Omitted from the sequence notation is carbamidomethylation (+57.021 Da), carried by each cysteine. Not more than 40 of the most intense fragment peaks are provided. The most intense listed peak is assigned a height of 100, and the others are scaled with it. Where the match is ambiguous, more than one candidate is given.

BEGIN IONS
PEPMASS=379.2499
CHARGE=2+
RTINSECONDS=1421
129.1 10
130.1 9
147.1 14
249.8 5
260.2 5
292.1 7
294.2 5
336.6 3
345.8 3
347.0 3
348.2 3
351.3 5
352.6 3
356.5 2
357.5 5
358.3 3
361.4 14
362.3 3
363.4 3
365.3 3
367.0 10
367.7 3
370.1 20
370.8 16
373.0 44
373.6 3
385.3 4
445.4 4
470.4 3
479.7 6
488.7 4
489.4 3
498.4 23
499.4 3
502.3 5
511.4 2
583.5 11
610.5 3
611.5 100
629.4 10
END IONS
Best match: QGKALLK (0.85)
Modified residues: none; Mass error: -0.7 ppm; Explained intensity: 63%; Bonds covered: 4 of 6; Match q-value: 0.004; Neutral mass: 756.485 Da; Stretches of unproven order: G2-A4
Ion assignments:
| m/z | ion |
|---|---|
| 129.1 | y(1)-H2O |
| 147.1 | y(1) |
| 260.2 | y(2) |
| 370.1 | prec-H2O^2 |
| 373.0 | y(3) |
| 385.3 | b(4) |
| 498.4 | b(5) |
| 499.4 | b(5) 13C |
| 583.5 | a(6) |
| 611.5 | b(6) |
| 629.4 | y(6) |

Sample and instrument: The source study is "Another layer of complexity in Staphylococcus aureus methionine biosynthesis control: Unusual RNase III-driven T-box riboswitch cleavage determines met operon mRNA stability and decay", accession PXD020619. The biological source of the sample is Staphylococcus aureus subsp. aureus str. Newman. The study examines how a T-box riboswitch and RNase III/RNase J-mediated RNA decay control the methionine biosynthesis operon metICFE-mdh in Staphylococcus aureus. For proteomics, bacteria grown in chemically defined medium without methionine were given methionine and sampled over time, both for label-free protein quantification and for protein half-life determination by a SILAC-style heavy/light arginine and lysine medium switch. Peptides were generated by digestion with trypsin. Fragmentation type: CID. The fragment scans are low resolution (about ±0.5 m/z).